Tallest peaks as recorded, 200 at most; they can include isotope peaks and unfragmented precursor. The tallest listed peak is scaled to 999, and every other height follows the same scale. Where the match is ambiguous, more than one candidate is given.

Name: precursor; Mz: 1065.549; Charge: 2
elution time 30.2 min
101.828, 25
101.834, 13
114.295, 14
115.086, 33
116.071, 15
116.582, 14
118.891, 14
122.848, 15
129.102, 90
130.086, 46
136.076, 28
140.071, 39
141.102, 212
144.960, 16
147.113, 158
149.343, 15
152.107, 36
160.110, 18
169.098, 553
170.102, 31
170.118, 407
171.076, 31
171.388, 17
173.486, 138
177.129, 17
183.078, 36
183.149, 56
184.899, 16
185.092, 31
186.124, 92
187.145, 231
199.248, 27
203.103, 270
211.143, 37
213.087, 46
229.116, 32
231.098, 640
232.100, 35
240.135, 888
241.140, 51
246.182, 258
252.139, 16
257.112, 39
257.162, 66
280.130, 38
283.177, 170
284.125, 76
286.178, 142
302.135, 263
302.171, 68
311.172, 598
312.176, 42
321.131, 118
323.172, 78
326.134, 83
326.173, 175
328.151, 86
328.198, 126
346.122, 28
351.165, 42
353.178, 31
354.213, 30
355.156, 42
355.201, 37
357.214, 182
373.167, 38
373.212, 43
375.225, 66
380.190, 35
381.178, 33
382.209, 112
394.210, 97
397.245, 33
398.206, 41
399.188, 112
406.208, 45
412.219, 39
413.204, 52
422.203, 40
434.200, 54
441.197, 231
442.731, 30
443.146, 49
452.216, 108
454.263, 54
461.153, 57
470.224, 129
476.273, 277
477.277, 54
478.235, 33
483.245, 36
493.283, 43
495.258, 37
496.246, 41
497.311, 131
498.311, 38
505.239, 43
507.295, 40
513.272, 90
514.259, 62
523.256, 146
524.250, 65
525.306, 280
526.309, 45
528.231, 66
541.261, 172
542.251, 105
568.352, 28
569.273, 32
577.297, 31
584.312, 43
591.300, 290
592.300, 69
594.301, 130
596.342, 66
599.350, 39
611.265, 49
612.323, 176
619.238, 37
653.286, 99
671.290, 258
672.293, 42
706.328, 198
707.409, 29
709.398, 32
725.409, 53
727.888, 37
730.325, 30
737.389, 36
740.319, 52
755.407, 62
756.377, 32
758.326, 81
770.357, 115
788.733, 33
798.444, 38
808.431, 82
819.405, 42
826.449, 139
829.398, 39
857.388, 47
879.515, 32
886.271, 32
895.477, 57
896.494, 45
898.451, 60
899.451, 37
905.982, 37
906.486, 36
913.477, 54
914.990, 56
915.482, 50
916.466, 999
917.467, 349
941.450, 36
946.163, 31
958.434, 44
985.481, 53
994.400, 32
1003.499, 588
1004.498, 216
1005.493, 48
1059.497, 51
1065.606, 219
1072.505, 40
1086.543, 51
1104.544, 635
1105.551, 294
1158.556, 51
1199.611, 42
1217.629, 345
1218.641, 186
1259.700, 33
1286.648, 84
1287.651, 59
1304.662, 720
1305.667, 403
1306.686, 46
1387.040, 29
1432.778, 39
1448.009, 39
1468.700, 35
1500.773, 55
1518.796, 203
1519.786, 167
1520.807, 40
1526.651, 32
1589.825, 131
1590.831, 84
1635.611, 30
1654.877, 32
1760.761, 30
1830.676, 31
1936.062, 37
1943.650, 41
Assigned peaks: 147.113 y1 +K, 246.182 y2 +V, 375.225 y3 +E, 476.273 y4 +T, 591.300 y5 +D, 706.328 y6 +D, 819.405 y7 +L, 916.466 y8 +P, 1003.499 y9 +S, 1104.544 y10 +T, 1217.629 y11 +L, 1304.662 y12 +S, 1518.796 y13 +K[+86.0368], 1589.825 y14 +A, 914.990 y17^2 +PAA, 231.098 b2 +TE, 302.135 b3 +A, 399.188 b4 +P, 470.224 b5 +A, 541.261 b6 +A, 129.102 y1-18, 130.086 y1-17, 357.214 y3-18, 898.451 y8-18, 985.481 y9-18, 1086.543 y10-18, 1199.611 y11-18, 1286.648 y12-18, 1500.773 y13-18, 905.982 y17-18^2, 213.087 b2-18, 284.125 b3-18, 381.178 b4-18, 452.216 b5-18, 523.256 b6-18, 203.103 a2, 513.272 a6, 141.102 int AP-28, 169.098 int AP, 183.149 int PL-28, 185.092 int SP, 211.143 int PL, 240.135 int APA, 286.178 int AK[+86.0368], 302.171 int K[+86.0368]S, 311.172 int APAA, 326.173 int PLD, 355.201 int AK[+86.0368]S-18, 373.212 int AK[+86.0368]S, 413.204 int SPLD, 441.197 int PLDD, 461.153 int DDTE, 525.306 int PAAAK[+86.0368], 542.251 int PLDDT, 671.290 int PLDDTE, 170.102 int AP iso1, 232.100 b2 iso1, 241.140 int APA iso1, 312.176 int APAA iso1, 477.277 y4 iso1, 526.309 int PAAAK[+86.0368] iso1, 592.300 y5 iso1, 672.293 int PLDDTE iso1, 899.451 y8-18 iso1, 906.486 y17-18^2 iso1, 917.467 y8 iso1, 1004.498 y9 iso1, 1005.493 y9 iso2, 1105.551 y10 iso1, 1218.641 y11 iso1, 1287.651 y12-18 iso1, 1305.667 y12 iso1, 1519.786 y13 iso1, 1590.831 y14 iso1
Peptide call: TEAPAAAK[+86.0368]SLTSPLDDTEVK 90%
PTMs: hydroxyisobutyrylation on K8
Molecular formula: C91H152N22O36
Matched intensity: 68%
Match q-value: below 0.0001
Species: Mus musculus
Residues the ladder does not order: T1-E2

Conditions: Biological source: Mus musculus. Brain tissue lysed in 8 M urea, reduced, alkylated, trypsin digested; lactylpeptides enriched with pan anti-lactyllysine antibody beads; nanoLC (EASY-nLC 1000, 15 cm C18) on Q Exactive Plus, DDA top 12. Peptides were generated by digestion with trypsin. How were the spectra acquired? On Q Exactive Plus, using HCD.